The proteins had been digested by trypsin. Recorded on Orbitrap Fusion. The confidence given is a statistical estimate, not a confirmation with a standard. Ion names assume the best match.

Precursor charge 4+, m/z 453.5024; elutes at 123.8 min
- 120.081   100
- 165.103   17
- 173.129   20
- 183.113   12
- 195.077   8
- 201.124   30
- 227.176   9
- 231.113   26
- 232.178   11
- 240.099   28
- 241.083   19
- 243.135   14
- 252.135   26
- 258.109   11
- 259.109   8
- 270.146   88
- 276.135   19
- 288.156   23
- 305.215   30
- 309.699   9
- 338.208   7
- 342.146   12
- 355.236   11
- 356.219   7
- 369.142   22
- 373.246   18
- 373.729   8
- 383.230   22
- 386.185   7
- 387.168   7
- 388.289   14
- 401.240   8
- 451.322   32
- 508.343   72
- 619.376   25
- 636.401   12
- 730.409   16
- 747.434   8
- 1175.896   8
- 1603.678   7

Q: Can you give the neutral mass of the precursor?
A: With 1.00728 as the proton mass, (m/z − 1.00728) × 4 = 1809.980 Da.

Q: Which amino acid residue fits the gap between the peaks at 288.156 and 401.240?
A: gap=113.084; residue=leucine or isoleucine (L/I); residue mass=113.084

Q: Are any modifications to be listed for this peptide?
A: Yes - a TMTpro tag on K13.

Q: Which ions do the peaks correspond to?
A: y1 451.322, y2 508.343, y3 636.401, b2 201.124, b3 288.156, b4 401.240, y3-NH3 619.376, y4-NH3 747.434, b2-H2O 183.113, b3-H2O 270.146, b4-H2O 383.230, a2 173.129, a4 373.246, int(LL) 227.176, int(EQ-H2O) 240.099, int(LE) 243.135, int(EQ) 258.109, int(QF) 276.135, int(LLE-H2O) 338.208, int(LLE) 356.219, immonium F 120.081, cleaved tag 305.215

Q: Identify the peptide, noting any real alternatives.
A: ISSLLEEQFQQGK[TMTpro] (confidence 0.99)